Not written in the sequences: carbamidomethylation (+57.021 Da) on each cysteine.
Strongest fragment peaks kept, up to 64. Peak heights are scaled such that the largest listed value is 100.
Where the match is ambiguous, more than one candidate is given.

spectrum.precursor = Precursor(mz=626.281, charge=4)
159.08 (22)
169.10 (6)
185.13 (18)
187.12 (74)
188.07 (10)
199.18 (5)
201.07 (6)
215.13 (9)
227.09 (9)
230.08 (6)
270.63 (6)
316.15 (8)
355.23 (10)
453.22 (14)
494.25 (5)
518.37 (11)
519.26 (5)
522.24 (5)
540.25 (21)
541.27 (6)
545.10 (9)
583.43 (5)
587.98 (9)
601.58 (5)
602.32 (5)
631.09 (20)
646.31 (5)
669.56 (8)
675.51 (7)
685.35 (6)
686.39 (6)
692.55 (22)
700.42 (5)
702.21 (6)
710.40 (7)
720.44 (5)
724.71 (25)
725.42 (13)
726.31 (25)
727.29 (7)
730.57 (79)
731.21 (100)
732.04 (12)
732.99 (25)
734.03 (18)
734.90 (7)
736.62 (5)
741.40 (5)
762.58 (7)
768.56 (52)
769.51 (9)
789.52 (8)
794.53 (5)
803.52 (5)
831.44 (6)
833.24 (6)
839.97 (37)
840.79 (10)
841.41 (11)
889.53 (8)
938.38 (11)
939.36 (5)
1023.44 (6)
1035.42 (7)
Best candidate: TLDS[+79.9663]DEER[+10.0083]PR[+10.0083]PAPPDWSHMR[+10.0083], probability 95%
Modified residues: phosphorylation on S4, a heavy SILAC label on R8, a heavy SILAC label on R10 and a heavy SILAC label on R20
Chemical formula: C83[13C]18H155N20[15N]12O37PS
Theoretical neutral mass: 2501.0937 Da
Intensity explained: 45%
Backbone bonds with an ion: 13 of 19
Precursor neutral mass: 2501.095 Da
Stretches of unproven order: T1-L2, D3-S4, R8-R10, P11-P13
Explained peaks: 159.08 -> immonium W, 185.13 -> y1, 187.12 -> a2, 215.13 -> b2, 227.09 -> y3++, 270.63 -> y4++, 316.15 -> y2, 453.22 -> y3, 518.37 -> b9-H3PO4++ or y8++, 540.25 -> y4, 541.27 -> y4 iso1, 545.10 -> y13+++, 587.98 -> y14+++, 602.32 -> y10++, 631.09 -> y15+++, 669.56 -> y16+++, 726.31 -> y5, 727.29 -> y5 iso1, 768.56 -> y19-H3PO4+++, 831.44 -> b14++, 839.97 -> b15-H3PO4++, 841.41 -> y6, 938.38 -> y7, 939.36 -> y7 iso1

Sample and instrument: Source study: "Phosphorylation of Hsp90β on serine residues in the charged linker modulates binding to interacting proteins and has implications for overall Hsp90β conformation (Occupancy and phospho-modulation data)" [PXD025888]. The sample was prepared from Homo sapiens. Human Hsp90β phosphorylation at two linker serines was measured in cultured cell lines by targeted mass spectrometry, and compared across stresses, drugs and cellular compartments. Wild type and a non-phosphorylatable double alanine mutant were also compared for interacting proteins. Instrument: Orbitrap Fusion. MS2 resolution: low (0.5 m/z tolerance).